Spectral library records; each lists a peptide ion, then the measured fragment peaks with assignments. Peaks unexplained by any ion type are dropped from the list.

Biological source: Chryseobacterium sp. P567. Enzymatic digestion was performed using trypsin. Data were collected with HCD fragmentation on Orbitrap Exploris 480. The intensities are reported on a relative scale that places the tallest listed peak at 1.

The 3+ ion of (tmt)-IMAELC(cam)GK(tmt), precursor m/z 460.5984
  (133.0428, 0.39) <immonium C(cam)>
  (201.0870, 0.02) <internal-AE>
  (217.1519, 0.02) <y2++>
  (230.1700, 0.25) <whole tag>
  (246.1269, 0.01) <internal-LC(cam)-CO>
  (274.1219, 0.02) <internal-LC(cam)>
  (288.6534, 0.03) <y3-NH3++>
  (297.1673, 0.12) <y3++>
  (315.2592, 0.06) <a1>
  (343.2540, 0.18) <b1>
  (376.2755, 0.25) <y1>
  (433.2968, 0.90) <y2>
  (446.2985, 0.02) <a2>
  (474.2944, 0.30) <b2>
  (517.3368, 0.06) <a3>
  (545.3312, 0.44) <b3>
  (576.3015, 0.03) <y3-NH3>
  (593.3272, 0.56) <y3>
  (646.3788, 0.20) <a4>
  (656.3664, 0.02) <b4-H2O>
  (674.3737, 1.00) <b4>
  (706.4117, 0.06) <y4>
  (759.4634, 0.04) <a5>
  (769.4470, 0.02) <b5-H2O>
  (787.4566, 0.12) <b5>
Posterior probability: 99%

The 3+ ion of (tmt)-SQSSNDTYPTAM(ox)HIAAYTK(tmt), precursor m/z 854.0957
  (110.0710, 0.59) <immonium H>
  (136.0755, 0.26) <immonium Y>
  (171.1128, 0.04) <internal-PT-CO>
  (181.0970, 0.08) <internal-PT-H2O>
  (199.1078, 0.04) <internal-PT>
  (223.1552, 0.10) <internal-HI-CO>
  (230.1700, 0.15) <whole tag>
  (251.1497, 0.05) <internal-HI>
  (252.1344, 0.08) <internal-PTA-H2O>
  (270.1443, 0.06) <internal-PTA>
  (317.2025, 0.04) <b1>
  (376.2755, 0.17) <y1>
  (417.1807, 0.09) <internal-PTAM(ox)>
  (445.2608, 0.07) <b2>
  (477.3229, 0.24) <y2>
  (516.8055, 0.05) <y7++>
  (532.2919, 0.04) <b3>
  (554.2372, 0.05) <internal-PTAM(ox)H>
  (619.3230, 0.05) <b4>
  (640.3860, 0.30) <y3>
  (692.8916, 0.06) <y11-CH4SO++>
  (693.3951, 0.06) <y11-CH4SO++ iso1>
  (711.4230, 0.37) <y4>
  (724.8920, 0.04) <y11++>
  (725.3950, 0.04) <y11++ iso1>
  (733.3649, 0.05) <b5>
  (782.4595, 1.00) <y5>
  (832.7625, 0.07) <precursor-CH4SO+++>
  (833.0966, 0.17) <precursor-CH4SO+++ iso1>
  (848.3924, 0.27) <b6>
  (895.5434, 0.34) <y6>
  (931.4302, 0.10) <b7-H2O>
  (949.4409, 0.32) <b7>
  (1032.6030, 0.12) <y7>
  (1084.5085, 0.14) <a8>
  (1094.4919, 0.08) <b8-H2O>
  (1112.5039, 0.63) <b8>
  (1115.6395, 0.05) <y8-CH4SO>
  (1310.6062, 0.05) <b10>
  (1381.6425, 0.08) <b11>
  (1384.7861, 0.05) <y11-CH4SO>
  (1464.6804, 0.11) <b12-CH4SO>
  (1528.6771, 0.06) <b12>
Posterior probability: 99%

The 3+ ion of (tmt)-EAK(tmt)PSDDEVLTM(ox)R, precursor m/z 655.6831
  (112.0869, 0.01) <immonium R-NH3>
  (158.0921, 0.01) <y1-NH3>
  (175.1188, 0.06) <y1>
  (230.1701, 0.08) <whole tag>
  (331.2179, 0.02) <a1>
  (359.2128, 0.03) <b1>
  (394.2574, 0.05) <b3++>
  (430.2502, 0.01) <b2>
  (543.8135, 0.08) <b6++>
  (571.3557, 0.02) <y5-CH4SO>
  (601.3268, 0.09) <b7++>
  (634.3506, 0.56) <precursor-CH4SO+++>
  (634.6849, 1.00) <precursor-CH4SO+++ iso1>
  (650.0117, 0.01) <precursor-NH3+++>
  (665.8475, 0.10) <b8++>
  (700.3978, 0.04) <y6-CH4SO>
  (715.3821, 0.09) <b9++>
  (771.9217, 0.07) <b10++>
  (813.4461, 0.01) <b11-H2O++>
  (815.4240, 0.04) <y7-CH4SO>
  (822.4476, 0.01) <b11++>
  (1114.5358, 0.06) <y10-CH4SO>
Posterior probability: 99%